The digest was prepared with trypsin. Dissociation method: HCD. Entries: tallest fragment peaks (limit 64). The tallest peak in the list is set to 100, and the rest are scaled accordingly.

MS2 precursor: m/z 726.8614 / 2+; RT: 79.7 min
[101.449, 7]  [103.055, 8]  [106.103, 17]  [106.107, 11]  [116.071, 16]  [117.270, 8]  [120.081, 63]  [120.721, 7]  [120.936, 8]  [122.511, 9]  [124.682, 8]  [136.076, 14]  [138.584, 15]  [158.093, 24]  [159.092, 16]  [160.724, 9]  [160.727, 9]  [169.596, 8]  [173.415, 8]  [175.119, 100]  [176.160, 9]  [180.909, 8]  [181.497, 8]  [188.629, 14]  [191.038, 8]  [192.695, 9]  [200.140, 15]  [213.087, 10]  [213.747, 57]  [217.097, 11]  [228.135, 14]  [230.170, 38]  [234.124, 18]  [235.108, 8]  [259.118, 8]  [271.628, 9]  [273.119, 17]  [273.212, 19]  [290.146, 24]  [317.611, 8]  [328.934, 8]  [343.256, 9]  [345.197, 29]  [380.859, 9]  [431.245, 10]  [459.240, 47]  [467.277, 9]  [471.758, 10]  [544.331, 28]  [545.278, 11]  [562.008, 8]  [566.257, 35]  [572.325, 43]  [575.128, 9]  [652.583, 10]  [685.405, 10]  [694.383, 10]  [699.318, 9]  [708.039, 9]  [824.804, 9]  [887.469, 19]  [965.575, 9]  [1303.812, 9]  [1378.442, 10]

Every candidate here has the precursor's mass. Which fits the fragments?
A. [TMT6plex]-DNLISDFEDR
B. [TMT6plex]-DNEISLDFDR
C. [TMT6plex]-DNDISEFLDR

Answer: A, [TMT6plex]-DNLISDFEDR.

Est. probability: 99%
Marked peaks: 175.119 y1+, 290.146 y2+, 566.257 y4+, 345.197 b1+, 459.240 b2+, 572.325 b3+, 685.405 b4+, 887.469 b6+, 158.093 y1-NH3+, 273.119 y2-NH3+, 431.245 a2+, 544.331 a3+, 200.140 int. NL-CO, 228.135 int. NL, 120.081 immonium F, 230.170 tag ion